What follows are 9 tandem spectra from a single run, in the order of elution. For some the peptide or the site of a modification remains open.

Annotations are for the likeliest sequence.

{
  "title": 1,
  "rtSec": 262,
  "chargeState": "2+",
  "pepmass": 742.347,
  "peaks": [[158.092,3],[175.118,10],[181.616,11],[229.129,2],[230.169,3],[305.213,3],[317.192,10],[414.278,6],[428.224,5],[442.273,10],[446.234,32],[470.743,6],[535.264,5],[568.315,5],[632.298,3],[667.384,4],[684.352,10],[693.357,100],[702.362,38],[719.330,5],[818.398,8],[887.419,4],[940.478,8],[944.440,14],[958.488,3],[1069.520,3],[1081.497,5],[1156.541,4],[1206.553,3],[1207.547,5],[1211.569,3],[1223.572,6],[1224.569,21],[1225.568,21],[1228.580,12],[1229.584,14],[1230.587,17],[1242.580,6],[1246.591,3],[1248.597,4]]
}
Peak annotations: 175.12 y(1), 317.19 y(3), 446.23 y(4), 632.30 y(6), 719.33 y(7), 818.40 y(8), 442.27 b(1), 158.09 y(1)-NH3, 229.13 y(2)-NH3, 428.22 y(4)-H2O, 887.42 y(9)-H3PO4, 944.44 y(10)-H3PO4, 568.32 b(3)-H3PO4, 667.38 b(4)-H3PO4, 940.48 b(7)-H3PO4, 470.74 b(7)-H3PO4++, 1069.52 b(8)-H3PO4, 535.26 b(8)-H3PO4++, 414.28 a(1), 693.36 precursor-H3PO4++, 305.21 tag ion
Proposed sequence: (+304.21)-HGS(+79.97)VSADEAAR [0.99]
PTMs: a TMTpro tag on the N-terminus and phosphorylation on S3

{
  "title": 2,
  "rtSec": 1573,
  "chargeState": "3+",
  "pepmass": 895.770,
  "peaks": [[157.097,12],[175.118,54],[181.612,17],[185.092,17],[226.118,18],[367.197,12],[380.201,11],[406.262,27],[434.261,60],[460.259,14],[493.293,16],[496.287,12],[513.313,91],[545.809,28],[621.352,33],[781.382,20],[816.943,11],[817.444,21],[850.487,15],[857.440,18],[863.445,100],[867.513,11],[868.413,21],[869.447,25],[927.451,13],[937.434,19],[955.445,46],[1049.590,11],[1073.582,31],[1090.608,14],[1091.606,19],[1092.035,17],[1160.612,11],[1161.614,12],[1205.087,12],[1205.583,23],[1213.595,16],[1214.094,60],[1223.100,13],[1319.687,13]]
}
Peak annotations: 175.12 y(1), 513.31 y(4), 867.51 y(7), 434.26 y(7)++, 406.26 b(1), 493.29 b(2), 621.35 b(3), 781.38 b(4), 868.41 b(5), 955.45 b(6), 496.29 y(4)-NH3, 850.49 y(7)-NH3, 1090.61 y(10)-H3PO4, 545.81 y(10)-H3PO4++, 816.94 y(16)-H3PO4++, 937.43 b(6)-H2O, 927.45 a(6), 157.10 int(SP-CO), 185.09 int(SP), 226.12 int(PQ), 817.44 y(16)-H3PO4++ 13C
Proposed sequence: (+304.21)-TSQC(+57.02)SSPSLSASPGS(+79.97)PTRPQIR [0.85]
PTMs: a TMTpro tag on the N-terminus, carbamidomethylation on C4 and phosphorylation on S15

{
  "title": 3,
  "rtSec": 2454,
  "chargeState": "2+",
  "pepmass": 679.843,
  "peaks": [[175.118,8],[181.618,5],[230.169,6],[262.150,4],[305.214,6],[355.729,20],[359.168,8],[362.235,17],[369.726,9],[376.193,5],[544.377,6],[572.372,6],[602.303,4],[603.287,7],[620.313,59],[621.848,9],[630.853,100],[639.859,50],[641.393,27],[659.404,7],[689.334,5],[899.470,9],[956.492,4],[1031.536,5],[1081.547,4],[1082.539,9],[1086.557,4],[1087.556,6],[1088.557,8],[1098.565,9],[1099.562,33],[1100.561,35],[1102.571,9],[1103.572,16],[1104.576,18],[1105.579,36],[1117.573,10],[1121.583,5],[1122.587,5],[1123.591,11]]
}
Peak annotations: 175.12 y(1), 262.15 y(2), 376.19 y(3), 620.31 y(5), 362.24 b(1), 572.37 b(3), 359.17 y(3)-NH3, 602.30 y(5)-H2O, 603.29 y(5)-NH3, 689.33 y(6)-H3PO4, 899.47 y(8)-H3PO4, 641.39 b(4)-H3PO4, 544.38 a(3), 630.85 precursor-H3PO4++, 305.21 tag ion
Proposed sequence: (+304.21)-GPLS(+79.97)PFNSR [0.99]
PTMs: a TMTpro tag on the N-terminus and phosphorylation on S4

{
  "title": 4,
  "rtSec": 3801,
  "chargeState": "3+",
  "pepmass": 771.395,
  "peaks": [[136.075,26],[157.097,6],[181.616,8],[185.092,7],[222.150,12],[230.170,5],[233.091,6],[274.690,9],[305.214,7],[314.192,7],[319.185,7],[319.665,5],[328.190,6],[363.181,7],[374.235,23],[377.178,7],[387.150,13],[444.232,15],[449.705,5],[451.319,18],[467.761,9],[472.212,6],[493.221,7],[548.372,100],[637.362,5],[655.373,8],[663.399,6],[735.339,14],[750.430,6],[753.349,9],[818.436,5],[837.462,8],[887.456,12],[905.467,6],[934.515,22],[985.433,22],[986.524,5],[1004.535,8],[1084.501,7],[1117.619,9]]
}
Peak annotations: 451.32 y(1), 548.37 y(2), 274.69 y(2)++, 663.40 y(3), 750.43 y(4), 837.46 y(5), 934.52 y(6), 467.76 y(6)++, 655.37 y(9)++, 472.21 b(1), 753.35 b(4), 735.34 b(4)-H2O, 818.44 b(5)-H3PO4, 905.47 b(6)-H3PO4, 985.43 b(6)-H2O, 1004.54 b(7)-H3PO4, 1084.50 b(7)-H2O, 1117.62 b(8)-H3PO4, 157.10 int(PS-CO), 185.09 int(PS), 387.15 int(PSSD), 136.08 imm Y, 305.21 tag ion
Proposed sequence: (+304.21)-S(+79.97)PPSYSVLYPSSDPK(+304.21) [0.99]
PTMs: a TMTpro tag on the N-terminus, phosphorylation on S1 and a TMTpro tag on K15

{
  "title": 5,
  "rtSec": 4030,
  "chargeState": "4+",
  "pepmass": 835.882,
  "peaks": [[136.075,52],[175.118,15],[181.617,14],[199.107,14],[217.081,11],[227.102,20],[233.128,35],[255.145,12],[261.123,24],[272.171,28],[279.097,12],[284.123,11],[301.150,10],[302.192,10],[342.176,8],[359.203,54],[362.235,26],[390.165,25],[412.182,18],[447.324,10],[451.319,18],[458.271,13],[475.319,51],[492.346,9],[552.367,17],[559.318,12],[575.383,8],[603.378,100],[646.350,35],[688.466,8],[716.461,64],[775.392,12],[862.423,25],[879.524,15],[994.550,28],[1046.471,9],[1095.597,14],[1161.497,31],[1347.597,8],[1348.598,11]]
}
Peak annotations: 175.12 y(1), 272.17 y(2), 359.20 y(3), 458.27 y(4), 559.32 y(5), 646.35 y(6), 775.39 y(7), 862.42 y(8), 362.24 b(1), 475.32 b(2), 603.38 b(3), 716.46 b(4), 879.52 b(5), 994.55 b(6), 1095.60 b(7), 255.15 y(2)-NH3, 342.18 y(3)-NH3, 1046.47 y(10)-H3PO4, 1161.50 y(11)-H3PO4, 1347.60 y(13)-H3PO4, 447.32 a(2), 575.38 a(3), 688.47 a(4), 199.11 int(TP), 217.08 int(DT), 227.10 int(EP), 233.13 int(PY-CO), 261.12 int(PY), 279.10 int(YD), 284.12 int(PEG), 390.17 int(PYE), 412.18 int(PEGQ), 136.08 imm Y, 1348.60 y(13)-H3PO4 13C
Proposed sequence: (+304.21)-GIQLYDTPYEPEGQSVDS(+79.97)DSESTVSPR [0.95]
PTMs: a TMTpro tag on the N-terminus and phosphorylation on S18

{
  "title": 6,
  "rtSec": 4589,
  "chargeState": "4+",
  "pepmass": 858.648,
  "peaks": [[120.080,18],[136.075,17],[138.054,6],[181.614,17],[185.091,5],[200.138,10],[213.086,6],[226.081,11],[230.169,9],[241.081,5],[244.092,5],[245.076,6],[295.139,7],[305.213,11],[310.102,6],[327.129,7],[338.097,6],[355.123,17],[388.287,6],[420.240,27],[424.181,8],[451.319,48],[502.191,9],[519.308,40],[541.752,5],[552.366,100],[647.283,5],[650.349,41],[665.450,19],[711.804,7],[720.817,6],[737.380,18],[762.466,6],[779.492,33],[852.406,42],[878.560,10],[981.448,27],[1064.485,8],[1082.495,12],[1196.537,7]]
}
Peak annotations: 451.32 y(1), 552.37 y(2), 665.45 y(3), 779.49 y(4), 878.56 y(5), 420.24 b(1), 519.31 b(2), 650.35 b(3), 737.38 b(4), 852.41 b(5), 981.45 b(6), 1082.50 b(7), 1196.54 b(8), 762.47 y(4)-NH3, 1064.49 b(7)-H2O, 185.09 int(PS), 226.08 int(NE-H2O), 244.09 int(NE), 245.08 int(DE), 120.08 imm F, 305.21 tag ion
Proposed sequence: (+304.21)-DVMSDETNNEETES(+79.97)PSQEFVNITK(+304.21) [0.75]; alternatively (+304.21)-DVMSDETNNEETESPS(+79.97)QEFVNITK(+304.21) [0.15]; alternatively (+304.21)-DVMSDETNNEET(+79.97)ESPSQEFVNITK(+304.21) [0.10]

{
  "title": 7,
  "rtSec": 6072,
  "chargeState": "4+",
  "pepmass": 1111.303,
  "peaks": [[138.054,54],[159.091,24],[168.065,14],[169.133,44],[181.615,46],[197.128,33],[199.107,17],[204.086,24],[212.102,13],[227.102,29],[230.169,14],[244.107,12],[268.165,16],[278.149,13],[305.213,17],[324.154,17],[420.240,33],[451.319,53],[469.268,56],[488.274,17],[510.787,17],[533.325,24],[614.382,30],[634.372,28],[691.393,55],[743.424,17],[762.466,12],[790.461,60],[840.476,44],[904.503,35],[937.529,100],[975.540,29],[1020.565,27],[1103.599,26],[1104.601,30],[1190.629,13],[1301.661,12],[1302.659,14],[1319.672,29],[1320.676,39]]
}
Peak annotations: 451.32 y(1), 614.38 y(2), 743.42 y(3), 840.48 y(4), 937.53 y(5), 469.27 y(5)++, 420.24 b(1), 533.33 b(2), 634.37 b(3), 691.39 b(4), 790.46 b(5), 904.50 b(6), 975.54 b(7), 1103.60 b(8), 1190.63 b(9), 1319.67 b(10), 1020.57 y(6)-H3PO4, 510.79 y(6)-H3PO4++, 1301.66 b(10)-H2O, 762.47 a(5), 169.13 int(PV-CO), 197.13 int(PV), 199.11 int(PT), 212.10 int(NP), 227.10 int(EP), 244.11 int(GW), 268.17 int(PVA), 324.15 int(PEP), 159.09 imm W, 305.21 tag ion, 1104.60 b(8) 13C, 1302.66 b(10)-H2O 13C, 1320.68 b(10) 13C
Proposed sequence: (+304.21)-DLTGVNAQSEPVASGWELASVNPEPVSSPTT(+79.97)PPEYK(+304.21) [0.80]

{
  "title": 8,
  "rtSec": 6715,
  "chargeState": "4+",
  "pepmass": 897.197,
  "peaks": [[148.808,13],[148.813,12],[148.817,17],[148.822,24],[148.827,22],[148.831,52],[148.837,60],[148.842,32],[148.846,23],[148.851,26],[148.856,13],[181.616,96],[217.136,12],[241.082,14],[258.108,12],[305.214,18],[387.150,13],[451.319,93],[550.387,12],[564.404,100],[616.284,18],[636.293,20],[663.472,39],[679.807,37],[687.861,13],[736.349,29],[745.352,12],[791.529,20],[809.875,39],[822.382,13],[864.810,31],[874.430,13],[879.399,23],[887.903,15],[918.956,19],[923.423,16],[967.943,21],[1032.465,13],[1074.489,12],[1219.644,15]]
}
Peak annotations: 451.32 y(1), 564.40 y(2), 663.47 y(3), 791.53 y(4), 745.35 b(10)++, 809.88 b(11)++, 967.94 b(15)++, 1032.47 b(16)++, 679.81 b(9)-H2O++, 736.35 b(10)-H2O++, 887.90 b(13)-H2O++, 923.42 b(14)-H2O++, 918.96 b(15)-H3PO4++, 258.11 int(QE), 387.15 int(QEE), 305.21 tag ion
Proposed sequence: (+304.21)-RDSIC(+57.02)SSVS(+79.97)LESSAAETQEEMLQVLK(+304.21) [0.30]; alternatively (+304.21)-RDSIC(+57.02)SS(+79.97)VSLESSAAETQEEMLQVLK(+304.21) [0.25]; alternatively (+304.21)-RDSIC(+57.02)S(+79.97)SVSLESSAAETQEEMLQVLK(+304.21) [0.20]; alternatively (+304.21)-RDS(+79.97)IC(+57.02)SSVSLESSAAETQEEMLQVLK(+304.21) [0.05]

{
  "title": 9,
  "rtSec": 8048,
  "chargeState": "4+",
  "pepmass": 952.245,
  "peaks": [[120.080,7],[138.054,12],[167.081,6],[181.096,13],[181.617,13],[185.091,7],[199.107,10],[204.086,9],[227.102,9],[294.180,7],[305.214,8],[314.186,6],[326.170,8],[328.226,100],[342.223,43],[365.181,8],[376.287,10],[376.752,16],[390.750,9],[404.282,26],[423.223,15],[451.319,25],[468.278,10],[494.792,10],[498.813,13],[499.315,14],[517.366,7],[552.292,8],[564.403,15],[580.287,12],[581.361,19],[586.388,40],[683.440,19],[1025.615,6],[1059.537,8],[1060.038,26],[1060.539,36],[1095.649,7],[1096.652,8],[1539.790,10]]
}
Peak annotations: 451.32 y(1), 564.40 y(2), 1059.54 y(15)++, 404.28 b(1), 517.37 b(2), 586.39 b(3)-H3PO4, 683.44 b(4)-H3PO4, 1095.65 b(8)-H3PO4, 376.29 a(1), 580.29 int(PPTFH), 120.08 imm F, 305.21 tag ion, 1096.65 b(8)-H3PO4 13C
Proposed sequence: (+304.21)-VIS(+79.97)PPPFAPSPTLPPTFHPEEFLDEDLK(+304.21) [0.90]
PTMs: a TMTpro tag on the N-terminus, phosphorylation on S3 and a TMTpro tag on K28

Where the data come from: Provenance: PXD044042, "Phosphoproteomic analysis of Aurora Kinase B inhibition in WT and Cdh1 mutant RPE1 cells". The sample analysed here came from Homo sapiens. Conditions of this sample: strain: RPE1; material: cells; tmt mix: wild type and Cdh1 mutant, barasertib and untreated. Digest: trypsin. Instrument and fragmentation method: Orbitrap Eclipse, HCD.